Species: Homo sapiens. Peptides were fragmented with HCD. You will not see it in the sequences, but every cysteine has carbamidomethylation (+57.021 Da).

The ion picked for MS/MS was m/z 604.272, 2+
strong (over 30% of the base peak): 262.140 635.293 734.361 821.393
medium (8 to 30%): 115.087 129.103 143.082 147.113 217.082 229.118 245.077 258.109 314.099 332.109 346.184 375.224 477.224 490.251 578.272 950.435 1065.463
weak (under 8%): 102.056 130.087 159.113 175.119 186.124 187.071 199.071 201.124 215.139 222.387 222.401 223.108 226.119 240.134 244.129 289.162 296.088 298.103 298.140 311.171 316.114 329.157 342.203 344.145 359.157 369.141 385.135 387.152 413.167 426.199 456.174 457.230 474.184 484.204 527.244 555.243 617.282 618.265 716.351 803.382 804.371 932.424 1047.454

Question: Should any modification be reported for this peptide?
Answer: The answer is no.

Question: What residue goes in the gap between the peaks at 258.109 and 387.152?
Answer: A residue mass of 129.043, that of glutamate (E), matches the observed gap of 129.043.

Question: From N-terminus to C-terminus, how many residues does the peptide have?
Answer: 12 residues in total.

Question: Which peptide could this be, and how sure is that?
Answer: AADESVGTMGNR (prob. 0.99)

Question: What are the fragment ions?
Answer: imm. E = 102.056 | a2 = 115.087 | b2 = 143.082 | y1 = 175.119 | internal-AD = 187.071 | internal-ES-H2O = 199.071 | internal-ES = 217.082 | internal-SVG-H2O = 226.119 | internal-SVG = 244.129 | internal-DE = 245.077 | b3 = 258.109 | y2 = 289.162 | internal-ADE-H2O = 298.103 | internal-DES-H2O = 314.099 | internal-ADE = 316.114 | y3-NH3 = 329.157 | internal-DES = 332.109 | y3 = 346.184 | a4 = 359.157 | b4-H2O = 369.141 | b4 = 387.152 | b5-H2O = 456.174 | b5 = 474.184 | y4 = 477.224 | b6-H2O = 555.243 | y5 = 578.272 | y6-H2O = 617.282 | y6-NH3 = 618.265 | y6 = 635.293 | y7-H2O = 716.351 | y7 = 734.361 | y8-H2O = 803.382 | y8-NH3 = 804.371 | y8 = 821.393 | y9-H2O = 932.424 | y9 = 950.435 | y10-H2O = 1047.454 | y10 = 1065.463

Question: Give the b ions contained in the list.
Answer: b2, b3, b4 and b5.

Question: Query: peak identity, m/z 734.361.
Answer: The peak at m/z 734.361 is the ion y7, which here means the last 7 residues (VGTMGNR), charge 1+.

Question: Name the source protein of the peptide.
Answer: Fructose-bisphosphate aldolase B (ALDOB, P05062), residues 32 to 43.

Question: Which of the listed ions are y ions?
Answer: y1, y2, y3, y4, y5, y6, y7, y8, y9 and y10.